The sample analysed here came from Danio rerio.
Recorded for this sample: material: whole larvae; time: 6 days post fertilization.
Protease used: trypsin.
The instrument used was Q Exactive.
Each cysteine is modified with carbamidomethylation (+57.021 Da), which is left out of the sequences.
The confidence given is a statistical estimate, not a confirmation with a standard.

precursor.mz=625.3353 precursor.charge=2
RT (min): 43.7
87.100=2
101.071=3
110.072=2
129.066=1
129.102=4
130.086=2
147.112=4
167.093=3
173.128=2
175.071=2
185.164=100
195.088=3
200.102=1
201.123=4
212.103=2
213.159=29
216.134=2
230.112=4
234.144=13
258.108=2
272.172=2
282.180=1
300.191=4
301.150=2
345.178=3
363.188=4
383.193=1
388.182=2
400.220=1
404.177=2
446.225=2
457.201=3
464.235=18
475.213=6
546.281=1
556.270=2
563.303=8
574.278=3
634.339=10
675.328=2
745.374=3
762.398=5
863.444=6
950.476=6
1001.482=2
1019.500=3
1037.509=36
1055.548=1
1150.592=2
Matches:
- VISSTQAVTESK (confidence 0.99)
Chemical formula: C52H92N14O21
Theoretical neutral mass: 1248.6561 Da
Precursor mass error: -0.1 ppm
Backbone bonds with an ion: 11 of 11
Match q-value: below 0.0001
Protein: Keratin 91 (krt91, Q6DHB6)
Organism: Danio rerio
Identified fragments: 101.071 Q immonium | 129.102 y1-H2O | 130.086 y1-NH3 | 147.112 y1 | 173.128 int(IS-CO) | 175.071 int(SS) | 185.164 a2 | 200.102 int(QA) | 201.123 int(IS) | 212.103 int(TQ-H2O) | 213.159 b2 | 216.134 y2-H2O | 230.112 int(TQ) | 234.144 y2 | 282.180 b3-H2O | 300.191 b3 | 301.150 int(TQA) | 345.178 y3-H2O | 363.188 y3 | 388.182 int(STQA) | 400.220 int(TQAV) | 404.177 int(SSTQ) | 446.225 y4-H2O | 464.235 y4 | 546.281 y5-NH3 | 563.303 y5 | 634.339 y6 | 745.374 y7-NH3 | 762.398 y7 | 863.444 y8 | 950.476 y9 | 1019.500 y10-H2O | 1037.509 y10 | 1150.592 y11